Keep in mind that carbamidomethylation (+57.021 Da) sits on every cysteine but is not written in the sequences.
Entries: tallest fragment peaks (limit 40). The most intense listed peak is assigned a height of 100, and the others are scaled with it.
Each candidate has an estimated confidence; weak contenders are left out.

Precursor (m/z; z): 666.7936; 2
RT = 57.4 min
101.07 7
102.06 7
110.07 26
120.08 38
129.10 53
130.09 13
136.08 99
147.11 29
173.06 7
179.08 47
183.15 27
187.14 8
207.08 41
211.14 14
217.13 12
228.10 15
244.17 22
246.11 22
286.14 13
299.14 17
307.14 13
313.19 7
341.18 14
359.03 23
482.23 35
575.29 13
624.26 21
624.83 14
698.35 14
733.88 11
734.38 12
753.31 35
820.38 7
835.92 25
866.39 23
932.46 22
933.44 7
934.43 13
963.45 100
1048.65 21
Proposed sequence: [Carbamyl]-YYPLESTECK [high]
Modifications: carbamylation on the N-terminus | Calculated mass: 1331.5704 Da | Precursor mass error: +1.7 ppm | Matched intensity: 59% | Cleavages seen: 7 of 9 | Taxon: Homo sapiens | Measured neutral mass: 1331.573 Da | Order taken from the database: S6-E8
Fragment assignments:
  963.45 y8
  136.08 imm. Y
  129.10 y1-H2O
  179.08 a1
  207.08 b1
  482.23 y8^2
  753.31 y6
  147.11 y1
  183.15 int PL-CO
  866.39 y7
  624.26 y5
  211.14 int PL
  130.09 y1-NH3
  307.14 y2
  102.06 imm. E

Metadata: The sample derives from Homo sapiens. The sample: strain: U2OS; treatment: untreated; time: 0 h; extract: His10-SUMO-2 conjugate purification (denaturing). Proteolysis was carried out with trypsin. Fragment ions were generated by HCD.